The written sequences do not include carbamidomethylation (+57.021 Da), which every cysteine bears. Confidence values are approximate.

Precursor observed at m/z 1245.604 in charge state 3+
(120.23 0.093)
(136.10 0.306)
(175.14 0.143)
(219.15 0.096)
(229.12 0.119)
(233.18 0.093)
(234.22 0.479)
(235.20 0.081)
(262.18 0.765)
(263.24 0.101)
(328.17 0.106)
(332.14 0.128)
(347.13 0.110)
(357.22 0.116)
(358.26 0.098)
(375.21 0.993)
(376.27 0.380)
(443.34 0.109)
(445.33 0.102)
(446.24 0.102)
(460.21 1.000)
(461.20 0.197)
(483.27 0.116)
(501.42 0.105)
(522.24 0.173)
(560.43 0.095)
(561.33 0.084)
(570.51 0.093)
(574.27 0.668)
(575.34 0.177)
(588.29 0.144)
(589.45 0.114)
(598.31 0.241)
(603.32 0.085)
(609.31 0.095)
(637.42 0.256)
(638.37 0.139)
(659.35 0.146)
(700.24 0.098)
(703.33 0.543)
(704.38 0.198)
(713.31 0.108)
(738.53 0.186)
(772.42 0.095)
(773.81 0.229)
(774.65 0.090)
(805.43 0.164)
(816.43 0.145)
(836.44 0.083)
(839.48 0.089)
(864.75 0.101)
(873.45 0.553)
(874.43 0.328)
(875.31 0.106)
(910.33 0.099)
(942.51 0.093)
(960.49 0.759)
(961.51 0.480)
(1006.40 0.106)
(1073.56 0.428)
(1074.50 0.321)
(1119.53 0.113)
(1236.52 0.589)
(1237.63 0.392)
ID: NFLFDPASNIDTGTAYLAM[+15.9949]LNNVYLSGIENPTSR [highly likely]
Modifications: oxidation on M19
Formula: C165H252N42O55S
Monoisotopic mass: 3733.7934 Da
Share of listed intensity explained: 73%
Bond coverage: 16 of 33
Order not fixed by the main ion series: N1-L3, P6-A7, S8-N9, D11-V23, P31-T32
Fragment ions:
(120.23 0.093) = immonium F
(136.10 0.306) = immonium Y
(175.14 0.143) = y1+
(219.15 0.096) = none
(229.12 0.119) = none
(233.18 0.093) = none
(234.22 0.479) = a2+
(235.20 0.081) = none
(262.18 0.765) = y2+
(263.24 0.101) = none
(328.17 0.106) = none
(332.14 0.128) = none
(347.13 0.110) = a3+
(357.22 0.116) = b3-H2O+
(358.26 0.098) = none
(375.21 0.993) = b3+
(376.27 0.380) = none
(443.34 0.109) = none
(445.33 0.102) = none
(446.24 0.102) = none
(460.21 1.000) = y4+
(461.20 0.197) = y4+ M+1
(483.27 0.116) = none
(501.42 0.105) = none
(522.24 0.173) = b4+
(560.43 0.095) = none
(561.33 0.084) = none
(570.51 0.093) = none
(574.27 0.668) = y5+
(575.34 0.177) = y5+ M+1
(588.29 0.144) = none
(589.45 0.114) = none
(598.31 0.241) = none
(603.32 0.085) = none
(609.31 0.095) = a5+
(637.42 0.256) = b5+
(638.37 0.139) = b5+ M+1
(659.35 0.146) = none
(700.24 0.098) = none
(703.33 0.543) = y6+
(704.38 0.198) = y6+ M+1
(713.31 0.108) = none
(738.53 0.186) = none
(772.42 0.095) = none
(773.81 0.229) = none
(774.65 0.090) = none
(805.43 0.164) = b7+
(816.43 0.145) = y7+
(836.44 0.083) = none
(839.48 0.089) = none
(864.75 0.101) = none
(873.45 0.553) = y8+
(874.43 0.328) = y8+ M+1
(875.31 0.106) = none
(910.33 0.099) = none
(942.51 0.093) = y9-H2O+
(960.49 0.759) = y9+
(961.51 0.480) = y9+ M+1
(1006.40 0.106) = b9+
(1073.56 0.428) = y10+
(1074.50 0.321) = y10+ M+1
(1119.53 0.113) = b10+
(1236.52 0.589) = y11+
(1237.63 0.392) = y11+ M+1

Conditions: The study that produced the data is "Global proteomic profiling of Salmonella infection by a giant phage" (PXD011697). The peptides result from digestion with trypsin. The spectra were recorded on Orbitrap Fusion Lumos. Fragment tolerance: 0.5 m/z.